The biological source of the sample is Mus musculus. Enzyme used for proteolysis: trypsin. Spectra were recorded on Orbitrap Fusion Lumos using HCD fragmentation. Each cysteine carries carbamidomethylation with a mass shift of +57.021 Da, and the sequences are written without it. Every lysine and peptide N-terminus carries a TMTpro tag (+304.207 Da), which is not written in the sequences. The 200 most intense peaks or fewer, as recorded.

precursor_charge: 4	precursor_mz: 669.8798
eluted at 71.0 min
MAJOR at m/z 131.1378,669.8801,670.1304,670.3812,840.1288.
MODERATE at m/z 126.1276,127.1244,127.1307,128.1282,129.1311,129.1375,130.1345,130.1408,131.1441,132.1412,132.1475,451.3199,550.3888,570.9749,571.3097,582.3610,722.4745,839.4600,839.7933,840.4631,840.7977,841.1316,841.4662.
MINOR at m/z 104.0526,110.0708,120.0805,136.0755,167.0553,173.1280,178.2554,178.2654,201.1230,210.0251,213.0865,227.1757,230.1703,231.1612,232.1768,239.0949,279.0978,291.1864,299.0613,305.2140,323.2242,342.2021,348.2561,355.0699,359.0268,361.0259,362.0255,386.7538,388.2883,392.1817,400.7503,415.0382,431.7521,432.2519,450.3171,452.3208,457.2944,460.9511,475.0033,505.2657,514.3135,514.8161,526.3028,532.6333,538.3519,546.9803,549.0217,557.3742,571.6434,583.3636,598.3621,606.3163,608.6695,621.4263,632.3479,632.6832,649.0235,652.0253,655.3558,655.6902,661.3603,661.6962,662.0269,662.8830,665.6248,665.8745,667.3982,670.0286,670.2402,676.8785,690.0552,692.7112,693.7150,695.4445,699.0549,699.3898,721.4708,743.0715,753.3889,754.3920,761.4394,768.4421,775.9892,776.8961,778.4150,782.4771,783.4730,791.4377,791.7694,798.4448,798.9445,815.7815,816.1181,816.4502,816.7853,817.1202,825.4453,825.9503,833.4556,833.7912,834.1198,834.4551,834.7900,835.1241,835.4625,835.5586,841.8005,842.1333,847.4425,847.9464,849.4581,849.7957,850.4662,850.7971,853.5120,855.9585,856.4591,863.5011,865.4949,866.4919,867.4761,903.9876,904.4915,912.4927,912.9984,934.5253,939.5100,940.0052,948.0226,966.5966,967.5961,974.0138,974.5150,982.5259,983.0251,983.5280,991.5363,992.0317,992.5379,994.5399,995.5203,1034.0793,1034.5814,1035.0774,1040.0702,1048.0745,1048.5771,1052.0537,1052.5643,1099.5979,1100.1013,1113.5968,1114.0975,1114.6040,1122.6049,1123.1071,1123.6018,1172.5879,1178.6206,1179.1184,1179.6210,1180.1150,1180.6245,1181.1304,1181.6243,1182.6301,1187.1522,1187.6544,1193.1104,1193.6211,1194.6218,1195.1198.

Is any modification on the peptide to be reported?
Nope.

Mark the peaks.
imm M	104.0526
reporter ion	126.1276
reporter ion	127.1244
reporter ion	127.1307
reporter ion	128.1282
reporter ion	129.1311
reporter ion	129.1375
reporter ion	130.1345
reporter ion	130.1408
reporter ion	131.1378
reporter ion	131.1441
reporter ion	132.1412
reporter ion	132.1475
int. SI-CO	173.1280
int. SI	201.1230
b1++	231.1612
cleaved tag	305.2140
b4++	400.7503
y1	451.3199
y1 isotope	452.3208
b5++	457.2944
b6++	514.3135
b6++ isotope	514.8161
b11+++	532.6333
b2-NH3	557.3742
b12+++	570.9749
b12+++ isotope	571.3097
b12+++ 2nd isotope	571.6434
y2	582.3610
y2 isotope	583.3636
b8++	598.3621
b13+++	608.6695
b14+++	632.3479
b14+++ isotope	632.6832
b15+++	661.3603
b15+++ isotope	661.6962
b15+++ 2nd isotope	662.0269
b9++	662.8830
p-NH3++++	665.6248
p-NH3++++ isotope	665.8745
p++++	669.8801
p++++ isotope	670.1304
p++++ 2nd isotope	670.3812
y9++	676.8785
y3	695.4445
b16+++	699.0549
b16+++ isotope	699.3898
y4	782.4771
b11++	798.4448
b11++ isotope	798.9445
y12++	825.4453
y12++ isotope	825.9503
b12-NH3++	847.4425
b12-NH3++ isotope	847.9464
y5	853.5120
b12++	855.9585
b12++ isotope	856.4591
b13-NH3++	903.9876
b13-NH3++ isotope	904.4915
b13++	912.4927
b13++ isotope	912.9984
b14-NH3++	939.5100
b14-NH3++ isotope	940.0052
b14++	948.0226
y6	966.5966
y6 isotope	967.5961
b15-H2O++	982.5259
b15-NH3++	983.0251
b15-NH3++ isotope	983.5280
b15++	991.5363
b15++ isotope	992.0317
b15++ 2nd isotope	992.5379
b16++	1048.0745
b16++ isotope	1048.5771
y16++	1052.0537
y16++ isotope	1052.5643
y17-H2O++	1099.5979
y17-H2O++ isotope	1100.1013
b17++	1113.5968
b17++ isotope	1114.0975
b17++ 2nd isotope	1114.6040

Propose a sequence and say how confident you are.
RLPELNPAERDDLASIMK, confident, 99%

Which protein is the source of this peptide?
Galactose-1-phosphate uridylyltransferase (Galt, Q03249), residues 263 to 280.